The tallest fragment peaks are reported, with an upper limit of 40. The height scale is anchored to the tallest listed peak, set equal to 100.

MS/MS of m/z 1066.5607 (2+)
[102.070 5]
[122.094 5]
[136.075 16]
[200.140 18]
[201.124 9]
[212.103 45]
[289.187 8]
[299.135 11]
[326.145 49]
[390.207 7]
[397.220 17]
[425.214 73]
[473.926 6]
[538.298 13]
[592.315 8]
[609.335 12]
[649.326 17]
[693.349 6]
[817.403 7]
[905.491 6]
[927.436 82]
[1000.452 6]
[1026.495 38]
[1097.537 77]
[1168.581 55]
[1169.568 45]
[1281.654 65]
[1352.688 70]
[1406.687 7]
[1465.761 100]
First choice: EIPNNVLALAAVSYLC[+71.0371]SQR (confidence 35%)
What each peak is:
136.08  imm Y
212.10  int PN
326.15  int PNN
390.21  y_3
425.21  int PNNV
538.30  int PNNVL
609.34  int PNNVLA
649.33  b_6-H2O
927.44  y_7
1026.50  y_8
1097.54  y_9
1168.58  y_10
1281.65  y_11
1352.69  y_12
1465.76  y_13

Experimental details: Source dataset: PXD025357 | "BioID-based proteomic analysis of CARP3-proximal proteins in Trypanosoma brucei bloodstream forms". Derived from Trypanosoma brucei. Sample conditions: material: cells; time: bloodstream form. The digest was prepared with trypsin. Recorded on Q Exactive. Processing: isotope clusters collapsed and converted to charge 1; other peaks left as measured.